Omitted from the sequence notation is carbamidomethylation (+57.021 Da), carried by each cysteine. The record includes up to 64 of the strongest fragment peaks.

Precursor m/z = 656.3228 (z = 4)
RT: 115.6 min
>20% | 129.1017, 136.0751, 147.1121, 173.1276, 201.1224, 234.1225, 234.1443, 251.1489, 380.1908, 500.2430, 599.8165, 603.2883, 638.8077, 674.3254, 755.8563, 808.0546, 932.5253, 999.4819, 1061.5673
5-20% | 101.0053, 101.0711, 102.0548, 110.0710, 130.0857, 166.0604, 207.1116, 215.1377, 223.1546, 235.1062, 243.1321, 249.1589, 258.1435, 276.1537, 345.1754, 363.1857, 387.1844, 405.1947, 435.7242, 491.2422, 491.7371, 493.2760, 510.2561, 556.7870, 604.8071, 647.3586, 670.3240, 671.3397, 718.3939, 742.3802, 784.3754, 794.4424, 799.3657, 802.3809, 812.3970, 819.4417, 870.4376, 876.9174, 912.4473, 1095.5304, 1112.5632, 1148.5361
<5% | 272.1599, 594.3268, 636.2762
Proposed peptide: SLAQRDAQELYAAGENRLGTDESK 99%
Modifications: none; Chemical formula: C108H176N34O42; Theoretical neutral mass: 2621.2681 Da; Protein: Annexin A11 (ANXA11, P50995); Location: 355-378; Species: Homo sapiens; Residues the ladder does not order: S1-L2, Q4-D6, G14-E15, N16-L18, G19-D21
Annotated peaks: {"147.1121": "y_1 +K", "234.1443": "y_2 +S", "363.1857": "y_3 +E", "636.2762": "y_6 +GTD", "510.2561": "y_9++ +NRL", "603.2883": "y_11++ +GE", "638.8077": "y_12++ +A", "674.3254": "y_13++ +A", "755.8563": "y_14++ +Y", "812.3970": "y_15++ +L", "876.9174": "y_16++ +E", "784.3754": "y_21+++", "808.0546": "y_22+++ +A", "201.1224": "b_2 +SL", "272.1599": "b_3 +A", "671.3397": "b_6 +QRD", "742.3802": "b_7 +A", "870.4376": "b_8 +Q", "435.7242": "b_8++", "999.4819": "b_9 +E", "500.2430": "b_9++", "1112.5632": "b_10 +L", "556.7870": "b_10++", "802.3809": "b_15++", "129.1017": "y_1-H2O", "130.0857": "y_1-NH3", "345.1754": "y_3-H2O", "491.2422": "b_9-H2O++", "1095.5304": "b_10-NH3", "173.1276": "a_2", "207.1116": "internal YA-CO", "215.1377": "internal EL-CO", "235.1062": "internal YA", "243.1321": "internal EL", "387.1844": "internal LGTD", "101.0711": "immonium Q", "102.0548": "immonium E", "136.0751": "immonium Y"}

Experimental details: The sample was sourced from Homo sapiens. Conditions of this sample: material: colorectal tissue, microdissected cells (FFPE); clinical group: adenoma. Which fragmentation method? HCD.